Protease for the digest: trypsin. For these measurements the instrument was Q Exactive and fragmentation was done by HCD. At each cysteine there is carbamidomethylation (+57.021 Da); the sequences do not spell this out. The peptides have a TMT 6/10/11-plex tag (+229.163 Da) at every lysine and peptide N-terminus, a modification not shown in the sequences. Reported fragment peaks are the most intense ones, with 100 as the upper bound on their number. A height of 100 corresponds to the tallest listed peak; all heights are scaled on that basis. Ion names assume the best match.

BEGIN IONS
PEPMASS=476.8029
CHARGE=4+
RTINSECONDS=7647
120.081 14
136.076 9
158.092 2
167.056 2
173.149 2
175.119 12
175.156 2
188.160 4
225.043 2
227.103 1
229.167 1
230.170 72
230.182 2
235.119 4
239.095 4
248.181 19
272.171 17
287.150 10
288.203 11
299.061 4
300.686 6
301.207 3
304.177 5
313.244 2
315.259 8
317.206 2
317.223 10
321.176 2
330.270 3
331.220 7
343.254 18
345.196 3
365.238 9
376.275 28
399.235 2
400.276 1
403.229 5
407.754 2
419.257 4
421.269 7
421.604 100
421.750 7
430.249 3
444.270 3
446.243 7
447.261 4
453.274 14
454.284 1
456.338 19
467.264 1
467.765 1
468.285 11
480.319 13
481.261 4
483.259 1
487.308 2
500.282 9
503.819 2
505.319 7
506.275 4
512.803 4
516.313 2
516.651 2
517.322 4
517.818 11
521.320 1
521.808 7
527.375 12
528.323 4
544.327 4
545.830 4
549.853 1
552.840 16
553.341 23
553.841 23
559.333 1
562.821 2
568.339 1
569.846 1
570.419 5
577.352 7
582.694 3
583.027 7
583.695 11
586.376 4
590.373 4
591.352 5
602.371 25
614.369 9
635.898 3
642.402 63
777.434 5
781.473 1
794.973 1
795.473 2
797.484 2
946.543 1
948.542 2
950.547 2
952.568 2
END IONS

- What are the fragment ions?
  immonium F: 120.08
tag ion: 230.17
a_1: 315.26
b_1: 343.25
y_1: 376.28
y_6+++: 421.60
b_2: 456.34
y_4++: 480.32
y_2-H2O: 487.31
y_2: 505.32
y_9+++: 521.32
b_3: 527.38
y_5-NH3++: 549.85
y_3: 602.37
b_4: 642.40
y_9++: 781.47

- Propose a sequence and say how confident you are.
  LLADFRKPEK
Reliability: high, 99%

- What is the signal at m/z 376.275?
  m/z 376.275 is labelled y_1, which refers to the last residue (K), charge 1+.

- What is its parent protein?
  Dedicator of cytokinesis protein 9 (DOCK9, Q9BZ29), residues 565 to 574.

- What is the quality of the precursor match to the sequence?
  Expected m/z 476.8039; deviation -2.0 ppm.